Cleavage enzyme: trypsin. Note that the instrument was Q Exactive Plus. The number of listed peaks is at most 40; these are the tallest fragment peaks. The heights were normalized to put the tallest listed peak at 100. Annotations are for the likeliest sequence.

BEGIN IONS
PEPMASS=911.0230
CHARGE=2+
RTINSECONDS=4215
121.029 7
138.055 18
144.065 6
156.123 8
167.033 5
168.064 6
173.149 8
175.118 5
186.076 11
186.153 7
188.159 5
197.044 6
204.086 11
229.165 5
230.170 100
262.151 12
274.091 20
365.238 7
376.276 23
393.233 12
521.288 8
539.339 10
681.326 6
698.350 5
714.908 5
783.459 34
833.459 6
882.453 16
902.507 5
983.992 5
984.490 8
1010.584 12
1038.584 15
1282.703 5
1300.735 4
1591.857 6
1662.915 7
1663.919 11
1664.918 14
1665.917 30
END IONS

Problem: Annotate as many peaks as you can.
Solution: 230.170 -> tag ion | 365.238 -> a1 | 376.276 -> y1 | 393.233 -> b1 | 521.288 -> b2 | 539.339 -> y2 | 681.326 -> b3 | 714.908 -> y7 2+ | 783.459 -> y4 | 902.507 -> precursor-NH3 2+ | 1010.584 -> a4 | 1038.584 -> b4 | 1282.703 -> b6

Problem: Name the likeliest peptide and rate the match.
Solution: (+229.16)-YQC(+57.02)K(+229.16)PFYK(+229.16) [confident]

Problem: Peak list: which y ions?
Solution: y1, y2, y4 and y7.

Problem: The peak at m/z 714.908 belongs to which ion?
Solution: The peak at m/z 714.908 is assigned to y7 2+, which represents the last 7 residues (QCKPFYK), charge 2+.